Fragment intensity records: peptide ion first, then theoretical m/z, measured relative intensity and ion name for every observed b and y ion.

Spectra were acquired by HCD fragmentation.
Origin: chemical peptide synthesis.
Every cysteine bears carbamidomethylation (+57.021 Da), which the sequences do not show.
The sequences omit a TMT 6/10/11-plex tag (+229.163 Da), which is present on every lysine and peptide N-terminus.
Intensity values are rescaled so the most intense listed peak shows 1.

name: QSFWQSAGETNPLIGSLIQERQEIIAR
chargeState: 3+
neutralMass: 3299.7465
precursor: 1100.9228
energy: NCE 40
mz_array: [120.081,175.119,246.156,358.229,359.240,443.267,445.261,472.324,507.788,571.817,592.329,601.367,628.359,684.902,728.418,729.425,756.928,778.409,813.470,885.526,906.467,918.539,993.499,1014.569,1026.084,1064.536,1090.605,1119.116,1121.558,1142.628,1154.635,1198.151,1250.600,1255.712,1262.180,1355.220,1428.754,1455.828,1465.691,1472.270,1512.849,1528.306,1563.825,1625.933,1836.070]
intensity_array: [0.06,0.82,0.15,0.83,0.20,0.19,0.81,0.36,0.02,0.04,1.00,0.10,0.05,0.05,0.05,0.26,0.10,0.64,0.07,0.09,0.73,0.35,0.38,0.03,0.17,0.25,0.05,0.11,0.20,0.04,0.19,0.21,0.23,0.03,0.10,0.10,0.03,0.03,0.19,0.09,0.07,0.04,0.05,0.02,0.02]
annotation: ["immonium F","y1","y2","b1","y3","y7^2","b2","y4","y8^2","y9^2","b3","y5","y10^2","y11^2","y12^2","y6","y13^2","b4","y14^2","y7","b5","y16^2","b6","y8","y18^2","b7","y19^2","y20^2","b8","y9","y21^2","y22^2","b9","y10","y23^2","y24^2","y25^2","y12","b11","y26^2","y13","b25^2","b26^2","y14","y16"]

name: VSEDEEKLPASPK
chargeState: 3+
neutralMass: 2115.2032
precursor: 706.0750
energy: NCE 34
mz_array: [237.168,316.202,329.239,364.729,376.276,416.271,473.328,545.313,560.361,599.900,631.398,638.345,660.340,664.421,694.887,728.450,728.942,743.414,778.932,786.456,789.383,822.448,841.534,850.977,894.493,918.425]
intensity_array: [0.01,0.08,0.38,0.06,0.17,0.07,0.76,0.08,0.29,0.23,0.09,0.87,0.32,0.14,1.00,0.91,0.32,0.05,0.12,0.05,0.07,0.12,0.08,0.02,0.19,0.07]
annotation: ["y2^2","y4^2","b1","y5^2","y1","b2","y2","b3","y3","y7^2","y4","b7^2","b4","y8^2","b8^2","y5","y9^2","b9^2","b10^2","y10^2","b5","b11^2","y6","y11^2","y12^2","b6"]

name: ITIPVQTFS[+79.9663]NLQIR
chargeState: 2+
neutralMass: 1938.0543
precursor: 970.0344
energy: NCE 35
mz_array: [175.119,288.203,343.254,416.262,444.302,557.386,643.389,753.507,881.566,982.613,1382.683]
intensity_array: [0.22,0.07,0.57,0.06,0.96,1.00,0.15,0.10,0.11,0.06,0.05]
annotation: ["y1","y2","b1","y3","b2","b3","y5","b5","b6","b7","y11"]

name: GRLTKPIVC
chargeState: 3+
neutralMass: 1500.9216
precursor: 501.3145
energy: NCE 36
mz_array: [179.048,222.150,278.117,443.293,488.254,507.845,556.377,612.913,657.424,662.447,845.512,946.559,1059.643]
intensity_array: [1.00,0.18,0.41,0.04,0.24,0.29,0.20,0.67,0.12,0.20,0.08,0.04,0.04]
annotation: ["y1","b2^2","y2","b2","y4","b5^2","b3","b7^2","b4","b8^2","y5","y6","y7"]

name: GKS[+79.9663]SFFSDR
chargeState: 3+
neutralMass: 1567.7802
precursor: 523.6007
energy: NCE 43
mz_array: [175.119,287.192,290.146,322.728,377.178,524.246,671.315,758.347]
intensity_array: [1.00,0.06,0.04,0.03,0.06,0.07,0.06,0.07]
annotation: ["y1","b1","y2","b2^2","y3","y4","y5","y6"]

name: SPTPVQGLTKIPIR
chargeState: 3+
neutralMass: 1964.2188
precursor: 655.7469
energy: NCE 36
mz_array: [175.119,317.202,385.256,478.826,498.340,515.303,535.368,563.879,627.908,677.443,711.424,725.969,734.450,776.493,790.992,825.019,839.482,855.598,896.061,956.645,1009.588,1069.729,1126.751,1254.810,1353.878,1450.931,1551.978]
intensity_array: [0.46,0.74,0.31,0.09,0.09,0.66,0.03,0.11,0.20,0.03,0.34,0.86,0.40,0.14,0.40,1.00,0.11,0.09,0.31,0.23,0.06,0.06,0.37,0.29,0.06,0.20,0.03]
annotation: ["y1","b1","y3","y6^2","y4","b3","y7^2","y8^2","y9^2","y10^2","b5","y11^2","b10^2","y12^2","b11^2","y13^2","b6","y5","b13^2","y6","b8","y7","y8","y9","y10","y11","y12"]

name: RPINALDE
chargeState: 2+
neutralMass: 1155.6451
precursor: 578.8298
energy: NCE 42
mz_array: [148.060,263.087,355.729,376.171,386.271,391.248,447.790,483.324,505.303,596.408,710.451,771.388,781.488,894.572,1009.599]
intensity_array: [0.24,0.40,1.00,0.03,0.30,0.82,0.26,0.05,0.70,0.06,0.30,0.02,0.26,0.02,0.03]
annotation: ["y1","y2","b4^2","y3","b1","b5^2","b6^2","b2","b7^2","b3","b4","y7","b5","b6","b7"]

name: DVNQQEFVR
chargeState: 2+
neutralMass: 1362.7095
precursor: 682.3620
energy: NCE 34
mz_array: [175.119,274.187,345.197,421.256,444.266,550.298,558.308,678.357,686.367,806.416,814.426,920.458,943.468,1019.527,1090.537,1189.605]
intensity_array: [1.00,0.09,0.86,0.51,0.35,0.07,0.35,0.14,0.48,0.11,0.28,0.30,0.70,0.58,0.34,0.24]
annotation: ["y1","y2","b1","y3","b2","y4","b3","y5","b4","y6","b5","y7","b6","y8","b7","b8"]

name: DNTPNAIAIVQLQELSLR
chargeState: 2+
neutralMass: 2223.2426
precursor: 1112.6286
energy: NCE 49
mz_array: [175.119,288.203,345.197,375.235,459.240,488.319,560.288,617.362,657.341,745.420,771.383,842.421,858.504,955.505,1026.542,1085.631,1139.626,1198.715,1269.753]
intensity_array: [0.42,0.07,1.00,0.07,0.58,0.12,0.43,0.03,0.02,0.02,0.40,0.47,0.04,0.15,0.16,0.02,0.02,0.02,0.03]
annotation: ["y1","y2","b1","y3","b2","y4","b3","y5","b4","y6","b5","b6","y7","b7","b8","y9","b9","y10","y11"]

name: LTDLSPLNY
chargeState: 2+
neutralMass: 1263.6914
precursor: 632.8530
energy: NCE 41
mz_array: [182.081,296.124,343.254,444.302,559.329,672.413,759.445,856.498,969.582]
intensity_array: [0.07,0.06,0.12,0.07,1.00,0.39,0.56,0.04,0.04]
annotation: ["y1","y2","b1","b2","b3","b4","b5","b6","b7"]

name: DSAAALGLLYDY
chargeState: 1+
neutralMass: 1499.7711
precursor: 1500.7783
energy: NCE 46
mz_array: [345.197,432.229,503.266,574.303,645.341,758.425,815.446]
intensity_array: [0.50,0.70,1.00,0.99,0.47,0.10,0.07]
annotation: ["b1","b2","b3","b4","b5","b6","b7"]

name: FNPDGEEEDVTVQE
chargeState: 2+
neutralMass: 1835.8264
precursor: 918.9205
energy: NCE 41
mz_array: [148.060,276.119,377.239,491.282,588.334,703.361,760.383,889.425,1018.468,1147.510,1262.537,1361.606]
intensity_array: [0.08,0.19,0.33,1.00,0.04,0.82,0.34,0.69,0.33,0.14,0.70,0.03]
annotation: ["y1","y2","b1","b2","b3","b4","b5","b6","b7","b8","b9","b10"]